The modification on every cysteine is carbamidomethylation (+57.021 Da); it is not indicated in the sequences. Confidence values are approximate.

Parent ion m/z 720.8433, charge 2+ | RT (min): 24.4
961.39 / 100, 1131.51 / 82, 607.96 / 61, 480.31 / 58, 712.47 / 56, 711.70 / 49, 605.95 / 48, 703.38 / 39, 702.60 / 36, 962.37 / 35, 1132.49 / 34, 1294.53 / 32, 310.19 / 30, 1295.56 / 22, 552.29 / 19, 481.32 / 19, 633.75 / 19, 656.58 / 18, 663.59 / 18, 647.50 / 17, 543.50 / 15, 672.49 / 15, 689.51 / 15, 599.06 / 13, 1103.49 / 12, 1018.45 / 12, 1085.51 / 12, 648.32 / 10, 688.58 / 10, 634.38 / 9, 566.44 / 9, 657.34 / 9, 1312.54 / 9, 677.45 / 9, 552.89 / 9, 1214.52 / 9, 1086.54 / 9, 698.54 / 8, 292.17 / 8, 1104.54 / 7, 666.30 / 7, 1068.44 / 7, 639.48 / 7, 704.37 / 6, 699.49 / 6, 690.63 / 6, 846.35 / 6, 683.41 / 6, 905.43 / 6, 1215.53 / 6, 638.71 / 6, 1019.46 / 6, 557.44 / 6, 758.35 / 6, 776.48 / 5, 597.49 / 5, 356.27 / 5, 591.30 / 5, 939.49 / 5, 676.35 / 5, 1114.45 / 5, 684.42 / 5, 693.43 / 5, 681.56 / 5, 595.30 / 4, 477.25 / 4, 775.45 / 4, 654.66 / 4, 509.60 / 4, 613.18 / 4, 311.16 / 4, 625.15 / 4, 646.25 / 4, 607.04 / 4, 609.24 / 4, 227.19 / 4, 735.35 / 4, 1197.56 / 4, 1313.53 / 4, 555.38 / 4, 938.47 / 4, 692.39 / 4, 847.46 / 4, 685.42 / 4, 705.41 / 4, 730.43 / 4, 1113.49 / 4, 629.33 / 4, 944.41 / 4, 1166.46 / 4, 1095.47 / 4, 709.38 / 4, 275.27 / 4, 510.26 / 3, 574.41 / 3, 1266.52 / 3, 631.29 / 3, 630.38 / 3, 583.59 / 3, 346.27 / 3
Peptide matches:
  PEEGNRYDGIYK 0.99
Modified residues: none | Chemical formula: C63H93N17O22 | Precursor error: +2.7 ppm | Explained intensity: 55% | Cleavage: one end was not made by the enzyme | Order not fixed by the main ion series: G4-R6
Matched peaks: y2 +YK (310.19); y4 +GI (480.31); y5 +D (595.30); y6 +Y (758.35); y9 +GNR (1085.51); y9(2+) (543.50); y10 +E (1214.52); y10(2+) (607.96); y11(2+) +E (672.49); b2 +PE (227.19); b3 +E (356.27); b6 +GNR (683.41); b7 +Y (846.35); b8 +D (961.39); b9 +G (1018.45); b10 +I (1131.51); b10(2+) (566.44); b11 +Y (1294.53); y2-18 (292.17); y10-17 (1197.56); b5-17 (510.26); b6-17 (666.30); b8-17 (944.41); b10-18 (1113.49); b10-17 (1114.45); a10 (1103.49); precursor-18(2+) (711.70); y4+i (481.32); b7+i (847.46); b8+i (962.37); b9+i (1019.46); y9+i (1086.54); b10+i (1132.49); y10+i (1215.53); b11+i (1295.56)

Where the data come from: The sample: run type: standard; material: synthetic tryptic peptide pool. Acquired on Orbitrap Fusion ETD with CID. Fragment tolerance: 0.5 m/z. Origin: chemical peptide synthesis.